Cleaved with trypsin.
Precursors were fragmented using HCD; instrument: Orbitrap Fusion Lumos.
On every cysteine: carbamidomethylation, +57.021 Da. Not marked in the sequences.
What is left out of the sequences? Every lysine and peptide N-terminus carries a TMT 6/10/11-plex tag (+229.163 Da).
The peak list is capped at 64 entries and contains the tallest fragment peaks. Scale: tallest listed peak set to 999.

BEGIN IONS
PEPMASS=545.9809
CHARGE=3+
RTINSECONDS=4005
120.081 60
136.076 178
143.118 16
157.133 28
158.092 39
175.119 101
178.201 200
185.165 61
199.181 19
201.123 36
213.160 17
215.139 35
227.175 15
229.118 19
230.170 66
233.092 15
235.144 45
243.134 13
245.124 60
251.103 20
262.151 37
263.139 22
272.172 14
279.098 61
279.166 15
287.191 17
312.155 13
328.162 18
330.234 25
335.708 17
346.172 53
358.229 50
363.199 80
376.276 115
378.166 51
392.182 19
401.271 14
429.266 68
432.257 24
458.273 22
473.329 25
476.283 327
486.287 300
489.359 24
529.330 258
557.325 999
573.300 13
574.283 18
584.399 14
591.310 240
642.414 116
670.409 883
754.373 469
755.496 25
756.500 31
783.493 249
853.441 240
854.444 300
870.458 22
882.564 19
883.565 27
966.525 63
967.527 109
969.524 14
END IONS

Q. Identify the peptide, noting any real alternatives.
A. GAAGALLVYDITSR - 0.99

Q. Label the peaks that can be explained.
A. 175.12 -> y1, 262.15 -> y2, 363.20 -> y3, 476.28 -> y4, 591.31 -> y5, 754.37 -> y6, 853.44 -> y7, 966.53 -> y8, 287.19 -> b1, 358.23 -> b2, 429.27 -> b3, 486.29 -> b4, 557.33 -> b5, 670.41 -> b6, 783.49 -> b7, 882.56 -> b8, 158.09 -> y1-NH3, 245.12 -> y2-NH3, 346.17 -> y3-NH3, 458.27 -> y4-H2O, 573.30 -> y5-H2O, 574.28 -> y5-NH3, 330.23 -> a2, 401.27 -> a3, 529.33 -> a5, 642.41 -> a6, 755.50 -> a7, 185.17 -> internal LV-CO, 199.18 -> internal LL-CO, 201.12 -> internal DI-CO, 213.16 -> internal LV, 215.14 -> internal IT, 227.18 -> internal LL, 229.12 -> internal DI, 235.14 -> internal VY-CO, 251.10 -> internal YD-CO, 263.14 -> internal VY, 279.10 -> internal YD, 378.17 -> internal VYD, 392.18 -> internal YDI, 136.08 -> Imm-Y, 230.17 -> whole tag

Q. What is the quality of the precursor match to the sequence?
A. The calculated m/z equals 545.9804; accordingly, the error equals +0.9 ppm.

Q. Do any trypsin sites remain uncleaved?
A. No.